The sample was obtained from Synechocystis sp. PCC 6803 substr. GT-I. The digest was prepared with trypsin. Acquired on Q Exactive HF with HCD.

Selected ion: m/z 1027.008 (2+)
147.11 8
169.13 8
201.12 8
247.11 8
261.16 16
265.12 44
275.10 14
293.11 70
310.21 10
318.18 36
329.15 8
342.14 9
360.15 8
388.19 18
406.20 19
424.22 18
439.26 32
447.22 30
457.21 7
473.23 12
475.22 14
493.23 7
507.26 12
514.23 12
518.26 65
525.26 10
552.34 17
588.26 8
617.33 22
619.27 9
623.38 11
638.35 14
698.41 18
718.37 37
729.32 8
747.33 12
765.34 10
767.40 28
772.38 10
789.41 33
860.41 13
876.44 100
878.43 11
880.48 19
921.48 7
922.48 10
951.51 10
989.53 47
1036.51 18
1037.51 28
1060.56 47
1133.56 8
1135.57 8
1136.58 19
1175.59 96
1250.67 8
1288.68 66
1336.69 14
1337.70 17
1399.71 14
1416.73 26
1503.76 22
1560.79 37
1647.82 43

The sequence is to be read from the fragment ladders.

A neutral mass of 2052.001 Da follows from the precursor at m/z 1027.008 with charge 2+.

y series from the C-terminal end, starting value H2O + H+ (19.018):
y1 147.11: +128.09 = K
y2 261.16: +114.05 = N
y3 318.18: +57.02 = G
y4 447.22: +129.04 = E
y5 518.26: +71.04 = A
y6 617.33: +99.07 = V
y7 718.37: +101.04 = T
y8 789.41: +71.04 = A
y9 876.44: +87.03 = S
y10 989.53: +113.09 = L/I
y11 1060.56: +71.03 = A
y12 1175.59: +115.03 = D
y13 1288.68: +113.09 = L/I
y14 1416.73: +128.05 = Q
y15 1503.76: +87.03 = S
y16 1560.79: +57.03 = G
y17 1647.82: +87.03 = S
Gap from the last y ion to MH+: 405.19 = an open gap

b ions, from the N-terminus, starting at a proton (1.007):
b2 293.11: +292.10 = a gap that fits E + Y (order open)
b3 406.20: +113.09 = L/I
b4 493.23: +87.03 = S
b 765.34: +272.11 = an open gap
b 878.43: +113.09 = L/I

Reading, N- to C-terminus: [292.10]LSGSQLDALSATVAEGNK (unresolved stretches are given as masses). Each L may be isoleucine.

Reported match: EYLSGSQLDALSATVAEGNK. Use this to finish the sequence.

292.10 = EY (calculated 292.106)
Its calculated mass is 2052.001 Da, and the precursor gives 2052.001.

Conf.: high
Annotated peaks:
m/z 876.44: y9+
m/z 1175.59: y12+
m/z 293.11: b2+
m/z 1288.68: y13+
m/z 518.26: y5+
m/z 989.53: y10+
m/z 1060.56: y11+
m/z 265.12: a2+
m/z 1647.82: y17+
m/z 1560.79: y16+
m/z 718.37: y7+
m/z 318.18: y3+
m/z 789.41: y8+
m/z 447.22: y4+
m/z 1416.73: y14+
m/z 617.33: y6+
m/z 1503.76: y15+
m/z 406.20: b3+
m/z 388.19: b3-H2O+
m/z 261.16: y2+
m/z 475.22: b4-H2O+
m/z 1399.71: y14-NH3+
m/z 275.10: b2-H2O+
m/z 860.41: b8-H2O+
m/z 747.33: b7-H2O+
m/z 878.43: b8+
m/z 772.38: y8-NH3+
m/z 765.34: b7+
m/z 619.27: b6-H2O+
m/z 147.11: y1+
m/z 360.15: SGSQ internal
m/z 201.12: LS internal
m/z 493.23: b4+